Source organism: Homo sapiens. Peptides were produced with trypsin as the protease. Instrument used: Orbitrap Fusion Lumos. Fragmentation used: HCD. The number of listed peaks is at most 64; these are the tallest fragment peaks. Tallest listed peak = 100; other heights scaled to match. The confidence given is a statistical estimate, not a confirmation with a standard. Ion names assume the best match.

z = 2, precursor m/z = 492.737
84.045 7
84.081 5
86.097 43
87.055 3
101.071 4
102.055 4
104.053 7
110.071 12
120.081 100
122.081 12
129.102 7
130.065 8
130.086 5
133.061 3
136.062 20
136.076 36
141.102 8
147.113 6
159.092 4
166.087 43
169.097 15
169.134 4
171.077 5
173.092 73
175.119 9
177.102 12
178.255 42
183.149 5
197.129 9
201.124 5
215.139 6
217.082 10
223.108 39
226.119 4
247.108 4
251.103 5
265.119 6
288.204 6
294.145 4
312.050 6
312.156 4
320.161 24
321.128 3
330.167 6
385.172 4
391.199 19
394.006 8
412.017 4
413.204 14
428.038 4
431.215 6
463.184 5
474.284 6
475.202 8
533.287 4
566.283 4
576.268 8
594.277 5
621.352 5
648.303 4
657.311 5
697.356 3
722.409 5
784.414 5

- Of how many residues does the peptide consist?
  A total of 9 residues.

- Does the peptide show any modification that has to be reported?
  No, there is none to report.

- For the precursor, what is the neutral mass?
  Subtract 1.00728 from the m/z and multiply the result by 2: 983.459 Da.

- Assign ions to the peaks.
  166.087 is y1, 223.108 is y2, 294.145 is y3, 391.199 is y4, 217.082 is b2, 330.167 is b3, 431.215 is b4, 594.277 is b5, 312.156 is b3-H2O, 413.204 is b4-H2O, 576.268 is b5-H2O, 566.283 is a5, 141.102 is internal PA-CO, 169.097 is internal PA, 197.129 is internal IT-H2O, 215.139 is internal IT, 226.119 is internal PAG, 247.108 is internal TY-H2O, 265.119 is internal TY, 86.097 is imm(L/I), 120.081 is imm(F), 136.076 is imm(Y)

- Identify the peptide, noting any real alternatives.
  TDITYPAGF 99%

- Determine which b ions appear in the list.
  b2, b3, b4 and b5.

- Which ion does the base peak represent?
  Peak m/z 120.081 -> imm(F): the immonium ion of phenylalanine.

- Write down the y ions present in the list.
  y1, y2, y3 and y4.

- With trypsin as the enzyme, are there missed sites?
  Zero.